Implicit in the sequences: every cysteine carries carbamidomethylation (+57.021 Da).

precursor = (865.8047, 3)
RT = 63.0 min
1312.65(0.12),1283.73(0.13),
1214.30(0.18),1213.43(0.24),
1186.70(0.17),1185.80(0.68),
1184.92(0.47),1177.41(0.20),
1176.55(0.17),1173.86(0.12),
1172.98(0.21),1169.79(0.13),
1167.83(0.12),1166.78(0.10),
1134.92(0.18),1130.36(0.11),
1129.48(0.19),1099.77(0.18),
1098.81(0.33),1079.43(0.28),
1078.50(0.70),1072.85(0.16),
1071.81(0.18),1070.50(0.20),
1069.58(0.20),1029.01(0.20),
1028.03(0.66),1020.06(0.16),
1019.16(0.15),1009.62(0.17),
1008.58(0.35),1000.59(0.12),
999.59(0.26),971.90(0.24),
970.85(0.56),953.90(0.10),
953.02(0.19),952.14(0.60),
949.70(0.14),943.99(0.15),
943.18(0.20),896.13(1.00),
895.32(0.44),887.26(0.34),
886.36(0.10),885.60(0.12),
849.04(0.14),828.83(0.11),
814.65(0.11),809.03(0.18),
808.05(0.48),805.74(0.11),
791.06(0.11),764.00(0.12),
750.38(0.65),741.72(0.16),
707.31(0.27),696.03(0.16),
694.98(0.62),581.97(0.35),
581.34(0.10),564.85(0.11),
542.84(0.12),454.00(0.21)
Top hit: IITITGTQDQIQNAQYLLQNSVK[Label:13C(6)] (99%)
Modified residues: a heavy SILAC label on K23; Molecular formula: C107[13C]6H189N31O38; Theoretical neutral mass: 2594.4011 Da; Precursor mass error: -3.4 ppm; Backbone bonds with an ion: 14 of 22; Stretches of unproven order: I1-T3, G6-Q8, D9-Q10, Q19-N20, V22-K23
Explained peaks:
581.34  y5
970.85  y8
1098.81  y9
1169.79  y10
1283.73  y11
1028.03  y18 2+
1078.50  y19 2+
1134.92  y20 2+
828.83  b8
1071.81  b10
1184.92  b11
895.32  b16 2+
1129.48  b20 2+
1172.98  b21 2+
1213.43  b22-H2O 2+
971.90  y8 iso1
1099.77  y9 iso1

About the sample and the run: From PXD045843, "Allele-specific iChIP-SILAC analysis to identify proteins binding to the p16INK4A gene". This sample is of Homo sapiens origin. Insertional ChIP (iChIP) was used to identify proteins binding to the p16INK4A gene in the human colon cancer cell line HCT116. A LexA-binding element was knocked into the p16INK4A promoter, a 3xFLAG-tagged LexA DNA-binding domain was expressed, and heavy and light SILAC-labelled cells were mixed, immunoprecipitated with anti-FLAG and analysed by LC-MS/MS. Recorded for this sample: strain: HCT116; material: cells; treatment: anti-FLAG immunoprecipitation (iChIP of p16INK4A locus). Cleavage enzyme: trypsin. Mass spectrometer LTQ Orbitrap Velos, fragmentation CID. Fragment m/z values are accurate only to about 0.5.